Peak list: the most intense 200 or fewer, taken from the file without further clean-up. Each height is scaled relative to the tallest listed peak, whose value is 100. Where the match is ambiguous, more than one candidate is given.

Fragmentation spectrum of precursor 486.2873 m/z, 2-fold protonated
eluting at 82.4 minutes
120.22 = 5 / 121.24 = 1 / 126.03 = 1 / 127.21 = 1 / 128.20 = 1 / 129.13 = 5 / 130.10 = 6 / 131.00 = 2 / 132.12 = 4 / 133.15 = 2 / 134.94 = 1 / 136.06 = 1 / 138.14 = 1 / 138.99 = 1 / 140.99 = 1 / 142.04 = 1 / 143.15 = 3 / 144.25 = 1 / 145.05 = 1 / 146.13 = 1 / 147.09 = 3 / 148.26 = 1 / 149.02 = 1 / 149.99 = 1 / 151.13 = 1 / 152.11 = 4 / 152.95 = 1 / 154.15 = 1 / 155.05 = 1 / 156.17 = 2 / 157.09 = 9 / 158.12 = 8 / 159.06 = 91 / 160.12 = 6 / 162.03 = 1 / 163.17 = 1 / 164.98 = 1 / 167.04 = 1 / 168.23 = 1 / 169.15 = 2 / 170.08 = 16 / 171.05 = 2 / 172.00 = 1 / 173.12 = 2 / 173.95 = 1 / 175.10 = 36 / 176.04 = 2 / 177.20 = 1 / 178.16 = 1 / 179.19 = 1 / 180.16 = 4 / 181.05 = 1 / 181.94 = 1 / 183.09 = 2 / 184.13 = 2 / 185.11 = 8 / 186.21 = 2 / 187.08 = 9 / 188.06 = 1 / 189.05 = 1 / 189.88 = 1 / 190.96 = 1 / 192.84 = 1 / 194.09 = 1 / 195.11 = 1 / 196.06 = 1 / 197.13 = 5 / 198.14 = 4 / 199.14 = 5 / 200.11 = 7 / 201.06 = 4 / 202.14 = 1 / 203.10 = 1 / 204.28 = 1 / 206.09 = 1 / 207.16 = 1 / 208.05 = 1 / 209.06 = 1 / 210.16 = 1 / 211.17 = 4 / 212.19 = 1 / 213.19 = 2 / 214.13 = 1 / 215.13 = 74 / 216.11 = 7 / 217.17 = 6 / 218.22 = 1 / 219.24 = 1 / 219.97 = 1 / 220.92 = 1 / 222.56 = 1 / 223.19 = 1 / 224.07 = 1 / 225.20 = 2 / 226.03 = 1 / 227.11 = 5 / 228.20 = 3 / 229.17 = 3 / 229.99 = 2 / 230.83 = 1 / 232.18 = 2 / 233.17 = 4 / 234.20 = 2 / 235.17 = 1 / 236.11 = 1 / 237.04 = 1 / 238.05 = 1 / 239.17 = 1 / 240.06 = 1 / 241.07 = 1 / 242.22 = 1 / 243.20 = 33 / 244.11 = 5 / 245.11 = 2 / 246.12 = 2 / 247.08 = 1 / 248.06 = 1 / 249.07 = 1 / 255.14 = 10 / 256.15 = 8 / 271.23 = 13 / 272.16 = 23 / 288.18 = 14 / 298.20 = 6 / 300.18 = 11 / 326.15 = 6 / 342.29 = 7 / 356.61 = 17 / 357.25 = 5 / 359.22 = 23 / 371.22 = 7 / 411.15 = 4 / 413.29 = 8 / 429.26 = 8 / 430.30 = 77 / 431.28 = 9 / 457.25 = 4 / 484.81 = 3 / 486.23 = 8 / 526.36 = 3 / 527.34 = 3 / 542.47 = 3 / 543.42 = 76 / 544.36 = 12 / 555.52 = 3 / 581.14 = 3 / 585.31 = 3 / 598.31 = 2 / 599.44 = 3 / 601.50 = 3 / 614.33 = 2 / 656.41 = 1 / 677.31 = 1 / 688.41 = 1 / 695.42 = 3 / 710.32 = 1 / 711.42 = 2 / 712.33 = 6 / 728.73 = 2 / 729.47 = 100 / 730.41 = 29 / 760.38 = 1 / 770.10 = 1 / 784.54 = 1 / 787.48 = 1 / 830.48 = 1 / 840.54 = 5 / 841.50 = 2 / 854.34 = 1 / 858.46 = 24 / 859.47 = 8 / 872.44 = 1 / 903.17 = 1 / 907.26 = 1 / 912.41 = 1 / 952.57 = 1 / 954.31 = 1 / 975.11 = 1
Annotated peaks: y1-H2O (157.09) | imm W (159.06) | y1 (175.10) | a2 (215.13) | b2 (243.20) | y2-NH3 (271.23) | y5++ (272.16) | y2 (288.18) | y3-NH3 (342.29) | y3 (359.22) | b3-H2O (411.15) | y4-NH3 (413.29) | b3 (429.26) | y4 (430.30) | y4 iso1 (431.28) | y5-NH3 (526.36) | y5 (543.42) | y5 iso1 (544.36) | a5 (585.31) | y6 (729.47) | y6 iso1 (730.41) | y7-H2O (840.54) | y7-H2O iso1 (841.50) | y7 (858.46) | y7 iso1 (859.47)
Possible peptides:
* LEWLAALR, secure
Elemental formula: C46H74N12O11
Precursor error: +0.0 ppm
Matched intensity: 66%
Cleavages seen: 7 of 7
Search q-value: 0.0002
Species: Mycolicibacterium smegmatis
Observed mass: 970.560 Da
Stretches of unproven order: none

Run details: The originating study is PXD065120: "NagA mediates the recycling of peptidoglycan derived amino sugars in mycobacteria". Taxon: Mycolicibacterium smegmatis. Experimental condition: material: whole cells; medium: Middlebrook 7H9; time: mid-exponential phase (OD600 0.8); genotype: nagA deletion mutant. The proteins underwent trypsin digestion. Spectra were acquired on Orbitrap Fusion. The fragment scans are low resolution (about ±0.5 m/z).